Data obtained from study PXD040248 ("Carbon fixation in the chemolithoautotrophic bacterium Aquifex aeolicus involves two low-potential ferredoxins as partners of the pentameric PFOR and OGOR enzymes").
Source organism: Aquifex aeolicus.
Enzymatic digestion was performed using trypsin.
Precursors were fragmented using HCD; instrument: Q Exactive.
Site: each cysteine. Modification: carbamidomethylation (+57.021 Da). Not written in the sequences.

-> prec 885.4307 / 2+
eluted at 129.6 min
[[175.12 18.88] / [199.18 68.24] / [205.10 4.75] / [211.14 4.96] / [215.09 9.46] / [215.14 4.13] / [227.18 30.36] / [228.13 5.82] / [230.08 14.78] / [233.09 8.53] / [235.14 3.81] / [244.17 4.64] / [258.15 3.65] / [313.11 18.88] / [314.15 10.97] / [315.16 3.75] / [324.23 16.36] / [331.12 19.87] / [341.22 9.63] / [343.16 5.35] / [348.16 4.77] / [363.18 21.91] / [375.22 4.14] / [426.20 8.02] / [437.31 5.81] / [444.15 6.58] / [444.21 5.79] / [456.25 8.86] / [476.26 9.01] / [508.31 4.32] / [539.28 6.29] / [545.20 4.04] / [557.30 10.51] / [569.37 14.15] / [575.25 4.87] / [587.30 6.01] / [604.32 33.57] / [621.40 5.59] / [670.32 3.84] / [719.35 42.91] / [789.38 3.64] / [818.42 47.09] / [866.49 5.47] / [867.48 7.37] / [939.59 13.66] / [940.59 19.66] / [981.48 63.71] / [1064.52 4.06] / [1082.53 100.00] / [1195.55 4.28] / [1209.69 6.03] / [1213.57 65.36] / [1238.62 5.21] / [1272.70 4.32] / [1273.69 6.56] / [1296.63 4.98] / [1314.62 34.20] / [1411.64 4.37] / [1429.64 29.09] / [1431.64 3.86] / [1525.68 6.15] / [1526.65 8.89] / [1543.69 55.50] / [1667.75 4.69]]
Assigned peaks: y1 at 175.12; a2 at 199.18; internal-TM-CO at 205.10; internal-TM-H2O at 215.09; b2 at 227.18; internal-IN at 228.13; internal-ND at 230.08; internal-TM at 233.09; internal-NDT-H2O at 313.11; internal-NDT at 331.12; b3 at 341.22; internal-IND at 343.16; y3 at 363.18; internal-INDT at 444.21; b4 at 456.25; y4 at 476.26; b5-H2O at 539.28; y5-NH3 at 587.30; y5 at 604.32; b6-H2O at 670.32; y6 at 719.35; b7 at 789.38; y7 at 818.42; y8 at 981.48; y9-H2O at 1064.52; y9 at 1082.53; y10-H2O at 1195.55; y10 at 1213.57; y11 at 1314.62; y12-H2O at 1411.64; y12 at 1429.64; y13-H2O at 1525.68; y13-NH3 at 1526.65; y13 at 1543.69
Possible identities:
1. LINDTMTYVDQLGMR: 99%
Modified residues: none | Chemical formula: C75H124N20O25S2 | Precursor mass error: -1.1 ppm | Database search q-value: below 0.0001